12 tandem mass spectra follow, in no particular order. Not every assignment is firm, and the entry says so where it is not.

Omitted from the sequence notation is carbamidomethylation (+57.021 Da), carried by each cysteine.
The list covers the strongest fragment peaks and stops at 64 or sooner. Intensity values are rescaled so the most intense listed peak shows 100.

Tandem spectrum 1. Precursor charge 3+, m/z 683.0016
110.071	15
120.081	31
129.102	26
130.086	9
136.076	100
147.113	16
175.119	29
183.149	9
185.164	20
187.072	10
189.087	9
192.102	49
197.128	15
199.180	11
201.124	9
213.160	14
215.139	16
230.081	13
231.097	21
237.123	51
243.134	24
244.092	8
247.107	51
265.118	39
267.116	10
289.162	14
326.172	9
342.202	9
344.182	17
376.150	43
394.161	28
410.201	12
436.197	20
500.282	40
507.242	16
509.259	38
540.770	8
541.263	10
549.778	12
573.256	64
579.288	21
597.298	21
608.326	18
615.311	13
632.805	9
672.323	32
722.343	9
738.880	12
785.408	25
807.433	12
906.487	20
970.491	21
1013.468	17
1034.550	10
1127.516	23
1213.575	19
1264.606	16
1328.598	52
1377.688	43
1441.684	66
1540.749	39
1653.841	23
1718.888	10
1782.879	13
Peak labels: Imm-H at 110.071, Imm-Y at 136.076, y1 at 175.119, int LV-CO at 185.164, int LV at 213.160, int EL-CO at 215.139, int TE at 231.097, a2 at 237.123, int EL at 243.134, int DQ at 244.092, b2-H2O at 247.107, b2 at 265.118, y2 at 289.162, int TEL-H2O at 326.172, int ELV at 342.202, int TEL at 344.182, b3-H2O at 376.150, b3 at 394.161, y3 at 436.197, b4 at 507.242, y4-CH4SO at 509.259, y9-NH3++ at 541.263, y9++ at 549.778, y4 at 573.256, y5-CH4SO at 608.326, y5 at 672.323, y6 at 785.408, y8-CH4SO at 906.487, y8 at 970.491, y9-CH4SO at 1034.550, y10 at 1213.575, y11-CH4SO at 1264.606, y11 at 1328.598, y12-CH4SO at 1377.688, y12 at 1441.684, y13 at 1540.749, y14 at 1653.841, y15-CH4SO at 1718.888, y15 at 1782.879
Proposed peptides:
1. YTELVLDDQGQLVHM(+15.99)NR, 0.99
Backbone bonds with an ion: 14 of 16

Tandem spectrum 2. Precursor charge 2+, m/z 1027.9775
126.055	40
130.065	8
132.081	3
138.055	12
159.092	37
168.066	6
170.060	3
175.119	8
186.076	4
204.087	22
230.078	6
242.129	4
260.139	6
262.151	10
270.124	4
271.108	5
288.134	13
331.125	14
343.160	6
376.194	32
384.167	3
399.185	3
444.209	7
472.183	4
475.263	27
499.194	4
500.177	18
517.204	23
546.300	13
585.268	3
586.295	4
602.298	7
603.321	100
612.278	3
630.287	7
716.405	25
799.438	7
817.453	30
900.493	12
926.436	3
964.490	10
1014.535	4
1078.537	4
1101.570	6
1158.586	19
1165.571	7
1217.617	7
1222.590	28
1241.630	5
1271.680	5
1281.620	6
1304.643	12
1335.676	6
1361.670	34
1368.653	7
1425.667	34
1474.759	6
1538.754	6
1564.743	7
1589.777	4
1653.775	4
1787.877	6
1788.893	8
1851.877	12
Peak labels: Imm-W at 159.092, y1 at 175.119, int ND at 230.078, a2 at 260.139, y2 at 262.151, b2-H2O at 270.124, b2 at 288.134, int TND at 331.125, int NDL at 343.160, y3 at 376.194, b3-H2O at 384.167, int TNDL at 444.209, y4 at 475.263, b4-H2O at 499.194, b4-NH3 at 500.177, b4 at 517.204, y5 at 546.300, y6-NH3 at 586.295, a5 at 602.298, y6 at 603.321, b5-H2O at 612.278, b5 at 630.287, y7 at 716.405, y8-H2O at 799.438, y8 at 817.453, y9-CH4SO at 900.493, y9 at 964.490, y10-CH4SO at 1217.617, y10 at 1281.620, y11-CH4SO at 1304.643, y12-CH4SO at 1361.670, y11 at 1368.653, y12 at 1425.667, y13-CH4SO at 1474.759, y13 at 1538.754, y14-CH4SO at 1589.777, y14 at 1653.775
Proposed peptides:
1. WTNDLGSN(+203.08)M(+15.99)TIGAVNSR, 0.65
2. WTNDLGS(+203.08)NM(+15.99)TIGAVNSR, 0.25

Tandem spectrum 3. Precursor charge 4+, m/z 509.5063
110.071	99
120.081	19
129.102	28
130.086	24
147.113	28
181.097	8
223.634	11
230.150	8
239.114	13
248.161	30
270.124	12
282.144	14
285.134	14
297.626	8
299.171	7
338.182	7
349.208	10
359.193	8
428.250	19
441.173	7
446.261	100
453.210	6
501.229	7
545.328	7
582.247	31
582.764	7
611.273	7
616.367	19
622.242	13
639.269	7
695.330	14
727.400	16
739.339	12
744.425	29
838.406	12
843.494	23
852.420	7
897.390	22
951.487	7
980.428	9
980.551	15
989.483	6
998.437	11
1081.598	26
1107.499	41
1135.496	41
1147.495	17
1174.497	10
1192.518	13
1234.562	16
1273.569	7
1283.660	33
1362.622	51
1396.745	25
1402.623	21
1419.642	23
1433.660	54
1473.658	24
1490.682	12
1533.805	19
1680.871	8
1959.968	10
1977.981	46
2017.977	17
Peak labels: Imm-H at 110.071, Imm-F at 120.081, y1-H2O at 129.102, y1-NH3 at 130.086, y1 at 147.113, y4++ at 223.634, y2-H2O at 230.150, int TH at 239.114, y2 at 248.161, int FH at 285.134, int VQA at 299.171, int HIS at 338.182, y3 at 349.208, y4-H2O at 428.250, int SDTH at 441.173, y4 at 446.261, int HISD at 453.210, y5 at 545.328, int Q(-17.03)WFH at 582.247, a5 at 611.273, y6 at 616.367, b5-NH3 at 622.242, b5 at 639.269, y7-NH3 at 727.400, y7 at 744.425, y8 at 843.494, y9 at 980.551, y10 at 1081.598, b10-H2O at 1174.497, b10 at 1192.518, b11-H2O at 1273.569, y12 at 1283.660, y13 at 1396.745, b12-NH3 at 1402.623, b12 at 1419.642, b13-NH3 at 1473.658, b13 at 1490.682, y14 at 1533.805, y15 at 1680.871, y17-H2O at 1959.968, y17 at 1977.981
Proposed peptides:
1. GQ(-17.03)WFHISDTHVQAVPTTK, 0.70
2. another sequence or form, 0.30

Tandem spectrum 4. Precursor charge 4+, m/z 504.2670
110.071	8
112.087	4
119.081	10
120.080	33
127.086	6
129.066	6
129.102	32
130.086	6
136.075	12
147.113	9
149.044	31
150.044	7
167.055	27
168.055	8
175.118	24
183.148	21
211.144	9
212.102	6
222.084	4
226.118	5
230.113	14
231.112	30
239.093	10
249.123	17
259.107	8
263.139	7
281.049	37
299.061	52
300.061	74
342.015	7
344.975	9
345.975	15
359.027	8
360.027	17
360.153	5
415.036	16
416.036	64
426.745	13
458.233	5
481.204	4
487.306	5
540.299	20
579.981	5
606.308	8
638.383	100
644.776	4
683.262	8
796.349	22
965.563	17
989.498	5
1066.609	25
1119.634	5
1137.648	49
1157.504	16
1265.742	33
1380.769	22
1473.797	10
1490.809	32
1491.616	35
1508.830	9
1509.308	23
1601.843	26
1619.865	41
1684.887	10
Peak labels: Imm-H at 110.071, Imm-R-NH3 at 112.087, Imm-F at 120.080, y1 at 175.118, a2 at 249.123, b2-H2O at 259.107, b3-H2O at 360.153, y7++ at 426.745, y15+++ at 579.981, y5 at 638.383, y8 at 965.563, y9 at 1066.609, y10-H2O at 1119.634, y10 at 1137.648, y11 at 1265.742, y12 at 1380.769, y13-H2O at 1490.809, y13 at 1508.830, y14-NH3 at 1619.865
Proposed peptides:
1. EFTQQN(+0.98)KATLVDHGIRR, 0.85
2. EFTQQ(+0.98)NKATLVDHGIRR, 0.05
Backbone bonds with an ion: 10 of 16

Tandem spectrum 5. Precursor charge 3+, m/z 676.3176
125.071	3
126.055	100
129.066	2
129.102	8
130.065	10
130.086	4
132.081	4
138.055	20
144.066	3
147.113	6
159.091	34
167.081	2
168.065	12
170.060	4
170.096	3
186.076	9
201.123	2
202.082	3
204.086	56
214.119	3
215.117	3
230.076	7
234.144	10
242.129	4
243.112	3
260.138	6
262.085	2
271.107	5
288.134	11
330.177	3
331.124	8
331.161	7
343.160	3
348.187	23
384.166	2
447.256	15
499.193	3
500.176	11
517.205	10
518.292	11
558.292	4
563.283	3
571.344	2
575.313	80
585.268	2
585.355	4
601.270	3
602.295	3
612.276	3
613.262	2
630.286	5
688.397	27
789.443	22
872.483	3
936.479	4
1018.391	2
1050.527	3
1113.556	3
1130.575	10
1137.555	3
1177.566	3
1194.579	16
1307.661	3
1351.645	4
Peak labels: y1-H2O at 129.102, y1-NH3 at 130.086, y1 at 147.113, a2 at 201.123, y10-NH3 at 1177.566, y10 at 1194.579
Proposed peptides:
1. EVTDSRSGNIMFHSFGNK selected as M+1, 0.30
2. EYSQMQQQNTQKVEASK, 0.10
3. EVTDSRSGNIMFHSFGN(+0.98)K, 0.10
4. another sequence or form, 0.50

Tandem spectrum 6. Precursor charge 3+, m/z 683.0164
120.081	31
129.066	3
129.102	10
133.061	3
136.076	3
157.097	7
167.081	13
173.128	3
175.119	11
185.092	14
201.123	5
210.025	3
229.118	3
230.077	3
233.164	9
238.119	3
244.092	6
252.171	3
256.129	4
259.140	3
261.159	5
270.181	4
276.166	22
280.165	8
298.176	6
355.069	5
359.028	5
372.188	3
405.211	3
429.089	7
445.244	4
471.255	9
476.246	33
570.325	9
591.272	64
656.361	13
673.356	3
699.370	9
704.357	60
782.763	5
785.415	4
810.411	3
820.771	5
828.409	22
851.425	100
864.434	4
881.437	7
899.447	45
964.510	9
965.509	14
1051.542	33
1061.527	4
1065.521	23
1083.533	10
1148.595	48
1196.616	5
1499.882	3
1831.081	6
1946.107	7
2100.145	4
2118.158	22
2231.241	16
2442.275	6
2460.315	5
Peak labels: Imm-F at 120.081, int PS-CO at 157.097, int PS-H2O at 167.081, int SI-CO at 173.128, y1 at 175.119, int PS at 185.092, int SI at 201.123, int VE at 229.118, int IF-CO at 233.164, int APS-H2O at 238.119, b2 at 244.092, int APS at 256.129, y2-NH3 at 259.140, int IF at 261.159, y2 at 276.166, int PSI-H2O at 280.165, int PSI at 298.176, b3 at 372.188, y3 at 405.211, int PSIF at 445.244, b4 at 471.255, y4 at 476.246, b5 at 570.325, y5 at 591.272, int PSIFLD at 673.356, b6 at 699.370, y6 at 704.357, b7 at 828.409, y7 at 851.425, b8-H2O at 881.437, b8 at 899.447, y8 at 964.510, y9 at 1051.542, b10-H2O at 1065.521, b10 at 1083.533, y10 at 1148.595, b11 at 1196.616
Proposed peptides:
1. N(+0.98)QKVVEEAPSIFLDAETR, 0.90
2. NQ(+0.98)KVVEEAPSIFLDAETR, 0.10
Backbone bonds with an ion: 16 of 17

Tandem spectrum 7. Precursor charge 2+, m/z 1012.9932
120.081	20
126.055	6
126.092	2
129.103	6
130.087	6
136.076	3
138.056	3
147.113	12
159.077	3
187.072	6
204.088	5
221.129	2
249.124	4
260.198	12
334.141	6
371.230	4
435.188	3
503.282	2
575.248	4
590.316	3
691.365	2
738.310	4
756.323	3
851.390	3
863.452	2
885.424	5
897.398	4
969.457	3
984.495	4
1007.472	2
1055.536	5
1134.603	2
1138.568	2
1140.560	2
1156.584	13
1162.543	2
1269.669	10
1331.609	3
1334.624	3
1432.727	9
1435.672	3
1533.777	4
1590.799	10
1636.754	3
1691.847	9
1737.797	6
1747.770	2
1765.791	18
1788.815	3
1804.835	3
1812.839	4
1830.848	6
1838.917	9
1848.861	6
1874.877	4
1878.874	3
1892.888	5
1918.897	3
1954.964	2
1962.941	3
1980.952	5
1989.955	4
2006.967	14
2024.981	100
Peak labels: no ion series assigned
Proposed peptides: no reliable match

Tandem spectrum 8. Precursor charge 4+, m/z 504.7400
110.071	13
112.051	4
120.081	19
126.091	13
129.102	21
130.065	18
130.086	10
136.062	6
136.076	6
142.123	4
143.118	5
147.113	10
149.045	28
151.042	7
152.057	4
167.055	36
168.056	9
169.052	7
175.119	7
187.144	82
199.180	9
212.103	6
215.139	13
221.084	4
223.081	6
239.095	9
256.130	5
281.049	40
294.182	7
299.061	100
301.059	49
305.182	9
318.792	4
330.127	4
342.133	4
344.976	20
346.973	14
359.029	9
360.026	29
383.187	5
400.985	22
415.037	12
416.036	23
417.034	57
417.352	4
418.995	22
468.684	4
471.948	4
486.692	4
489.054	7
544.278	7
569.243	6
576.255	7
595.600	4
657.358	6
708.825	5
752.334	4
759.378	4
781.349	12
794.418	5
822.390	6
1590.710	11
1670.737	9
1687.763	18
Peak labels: Imm-H at 110.071, Imm-F at 120.081, y1-H2O at 129.102, y1-NH3 at 130.086, Imm-Y at 136.076, y1 at 147.113, a2 at 187.144, b2 at 215.139, y2 at 294.182, y4 at 544.278, y5 at 657.358, y11++ at 708.825, y12++ at 752.334, y6 at 794.418, y13 at 1590.710, y14-NH3 at 1670.737, y14 at 1687.763
Proposed peptides:
1. TINPSSHCNPNHLSYFK, 0.99
Backbone bonds with an ion: 10 of 16

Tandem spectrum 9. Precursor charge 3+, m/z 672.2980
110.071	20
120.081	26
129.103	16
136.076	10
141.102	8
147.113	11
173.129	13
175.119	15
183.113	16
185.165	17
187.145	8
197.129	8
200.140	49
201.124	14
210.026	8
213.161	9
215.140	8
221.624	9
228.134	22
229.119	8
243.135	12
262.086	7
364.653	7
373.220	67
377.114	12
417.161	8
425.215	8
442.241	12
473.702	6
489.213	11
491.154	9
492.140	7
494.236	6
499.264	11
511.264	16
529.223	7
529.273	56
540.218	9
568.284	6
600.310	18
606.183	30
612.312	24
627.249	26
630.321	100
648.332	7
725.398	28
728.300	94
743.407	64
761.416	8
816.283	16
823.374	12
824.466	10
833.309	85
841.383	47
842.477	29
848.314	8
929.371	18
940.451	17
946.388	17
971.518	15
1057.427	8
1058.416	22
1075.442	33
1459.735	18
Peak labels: y1 at 175.119, int VL-CO at 185.165, int LT-CO at 187.145, int LT-H2O at 197.129, a2 at 200.140, int DL-CO at 201.124, int VL at 213.161, int LT at 215.140, y4-H3PO4++ at 221.624, b2 at 228.134, int DL at 229.119, int LE at 243.135, int NM(+15.99) at 262.086, y6++ at 364.653, y3 at 373.220, int NM(+15.99)D at 377.114, b4-CH4SO at 425.215, y4-H3PO4 at 442.241, b4 at 489.213, int NM(+15.99)DN at 491.154, int M(+15.99)DND at 492.140, y5-H3PO4 at 529.273, y4 at 540.218, y5 at 627.249, y6-H3PO4 at 630.321, y6 at 728.300, y7-H3PO4 at 743.407, b7-NH3 at 816.283, y7-H2O at 823.374, b7 at 833.309, y7 at 841.383, y8-H3PO4 at 842.477, b8-NH3 at 929.371, y8 at 940.451, b8 at 946.388, y9-H3PO4 at 971.518, b9-H2O at 1057.427, b9-NH3 at 1058.416, b9 at 1075.442
Proposed peptides:
1. NINM(+15.99)DNDLEVLTSS(+79.97)PTR, 0.99
Backbone bonds with an ion: 11 of 16

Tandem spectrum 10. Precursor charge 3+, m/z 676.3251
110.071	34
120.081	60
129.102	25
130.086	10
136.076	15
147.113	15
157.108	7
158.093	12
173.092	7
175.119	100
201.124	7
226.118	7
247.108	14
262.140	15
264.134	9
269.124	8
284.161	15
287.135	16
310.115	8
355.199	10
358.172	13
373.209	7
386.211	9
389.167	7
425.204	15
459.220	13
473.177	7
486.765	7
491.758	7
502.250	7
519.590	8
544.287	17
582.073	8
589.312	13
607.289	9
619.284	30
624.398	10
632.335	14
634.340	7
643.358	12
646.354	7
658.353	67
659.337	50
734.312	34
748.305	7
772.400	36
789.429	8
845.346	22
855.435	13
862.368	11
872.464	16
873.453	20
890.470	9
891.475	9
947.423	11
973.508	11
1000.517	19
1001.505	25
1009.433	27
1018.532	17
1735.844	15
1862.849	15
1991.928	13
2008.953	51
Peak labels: Imm-H at 110.071, Imm-F at 120.081, y1-H2O at 129.102, y1-NH3 at 130.086, Imm-Y at 136.076, y1 at 147.113, y2 at 262.140, a2 at 264.134, int N(+0.98)GH at 310.115, b6-H2O++ at 386.211, y3 at 425.204, int N(+0.98)GHY at 473.177, b4-NH3 at 544.287, y5 at 619.284, b5-NH3 at 643.358, y6 at 734.312, b6-NH3 at 772.400, b6 at 789.429, y7-NH3 at 845.346, y7 at 862.368, b7-H2O at 872.464, b7-NH3 at 873.453, b7 at 890.470, b7 13C at 891.475, b8-H2O at 1000.517, b8-NH3 at 1001.505, y8 at 1009.433, b8 at 1018.532, y14 at 1735.844, b15-H2O at 1862.849
Proposed peptides:
1. QYLRVETQFQN(+0.98)GHYDK, 0.99
Backbone bonds with an ion: 10 of 15

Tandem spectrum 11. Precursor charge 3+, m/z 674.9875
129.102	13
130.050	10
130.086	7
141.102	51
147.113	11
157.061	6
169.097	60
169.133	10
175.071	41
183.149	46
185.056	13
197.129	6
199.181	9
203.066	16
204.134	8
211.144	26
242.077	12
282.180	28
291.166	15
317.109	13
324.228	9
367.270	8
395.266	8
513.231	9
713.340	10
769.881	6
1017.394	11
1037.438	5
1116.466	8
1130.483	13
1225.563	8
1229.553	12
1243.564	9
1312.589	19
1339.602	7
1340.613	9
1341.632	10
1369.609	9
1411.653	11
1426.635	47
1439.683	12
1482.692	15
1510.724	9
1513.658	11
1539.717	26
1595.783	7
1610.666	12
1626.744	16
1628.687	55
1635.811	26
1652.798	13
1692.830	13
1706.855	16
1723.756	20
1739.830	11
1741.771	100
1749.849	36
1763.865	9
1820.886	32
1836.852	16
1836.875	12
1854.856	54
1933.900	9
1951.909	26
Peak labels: no ion series assigned
Proposed peptides: unassigned

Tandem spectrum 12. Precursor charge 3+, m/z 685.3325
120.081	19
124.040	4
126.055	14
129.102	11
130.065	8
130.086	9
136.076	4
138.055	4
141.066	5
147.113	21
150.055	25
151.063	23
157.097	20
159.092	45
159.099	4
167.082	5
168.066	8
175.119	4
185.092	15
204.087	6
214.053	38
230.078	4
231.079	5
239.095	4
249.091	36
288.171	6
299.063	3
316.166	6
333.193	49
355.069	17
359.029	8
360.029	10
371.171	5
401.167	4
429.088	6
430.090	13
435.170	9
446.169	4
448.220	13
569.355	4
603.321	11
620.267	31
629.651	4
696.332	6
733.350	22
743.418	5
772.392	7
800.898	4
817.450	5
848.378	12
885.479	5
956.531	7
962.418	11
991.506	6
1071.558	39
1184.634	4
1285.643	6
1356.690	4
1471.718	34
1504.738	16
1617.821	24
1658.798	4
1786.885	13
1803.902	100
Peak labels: y1-H2O at 129.102, y1-NH3 at 130.086, y1 at 147.113, Imm-W at 159.092, b2-CH4SO at 185.092, int ND at 230.078, b2-H2O at 231.079, b2 at 249.091, y2-NH3 at 316.166, y2 at 333.193, b3-CH4SO at 371.171, int DIGD at 401.167, b3 at 435.170, y3 at 448.220, int WLLR at 569.355, y5 at 620.267, y12++ at 696.332, y6 at 733.350, y14-NH3++ at 800.898, y7 at 848.378, y8 at 962.418, b8 at 991.506, y13 at 1504.738, y14 at 1617.821, y15-NH3 at 1786.885, y15 at 1803.902
Proposed peptides:
1. TM(+15.99)WLLRSSVNDIGDDWK selected as M+2, 0.99
Backbone bonds with an ion: 12 of 16

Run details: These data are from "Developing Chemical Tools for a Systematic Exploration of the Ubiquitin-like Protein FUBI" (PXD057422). Sample origin: Homo sapiens. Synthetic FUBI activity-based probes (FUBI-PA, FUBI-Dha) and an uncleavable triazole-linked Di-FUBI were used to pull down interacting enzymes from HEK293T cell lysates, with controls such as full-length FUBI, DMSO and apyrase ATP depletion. The peptides come from proteins digested with trypsin. The data come from Orbitrap Exploris 480. Note that fragments of known charge are reported as if singly charged.